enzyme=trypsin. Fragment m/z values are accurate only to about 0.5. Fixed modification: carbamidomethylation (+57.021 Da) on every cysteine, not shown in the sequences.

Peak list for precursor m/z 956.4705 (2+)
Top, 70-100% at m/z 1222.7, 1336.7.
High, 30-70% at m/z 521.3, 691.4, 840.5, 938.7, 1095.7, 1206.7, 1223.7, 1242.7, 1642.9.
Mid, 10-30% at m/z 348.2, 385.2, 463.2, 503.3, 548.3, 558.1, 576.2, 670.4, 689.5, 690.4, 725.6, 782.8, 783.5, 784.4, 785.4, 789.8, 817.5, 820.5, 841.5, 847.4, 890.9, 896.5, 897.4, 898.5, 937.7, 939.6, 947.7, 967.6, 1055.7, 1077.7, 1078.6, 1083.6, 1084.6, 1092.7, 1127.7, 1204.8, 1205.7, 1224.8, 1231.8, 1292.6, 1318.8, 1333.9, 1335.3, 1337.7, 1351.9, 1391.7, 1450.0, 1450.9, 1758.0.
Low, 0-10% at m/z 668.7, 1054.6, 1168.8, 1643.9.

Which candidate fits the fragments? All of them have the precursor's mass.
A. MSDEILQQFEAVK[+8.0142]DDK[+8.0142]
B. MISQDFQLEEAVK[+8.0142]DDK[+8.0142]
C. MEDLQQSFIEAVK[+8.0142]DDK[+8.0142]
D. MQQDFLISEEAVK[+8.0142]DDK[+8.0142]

A.

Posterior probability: 99%
Ions assigned: 385.2 y3; 463.2 b4; 503.3 y4-H2O; 521.3 y4; 548.3 y9^2 or a5; 576.2 b5; 689.5 b6; 690.4 b6 isotope; 691.4 y6; 725.6 y12^2; 817.5 b7; 820.5 y7; 890.9 y15^2; 947.7 prec-H2O^2; 967.6 y8; 1092.7 b9; 1095.7 y9; 1205.7 y10-H2O; 1206.7 y10-NH3; 1292.6 b11; 1318.8 y11-H2O; 1336.7 y11; 1337.7 y11 isotope; 1391.7 b12; 1450.0 y12; 1642.9 b14; 1643.9 b14 isotope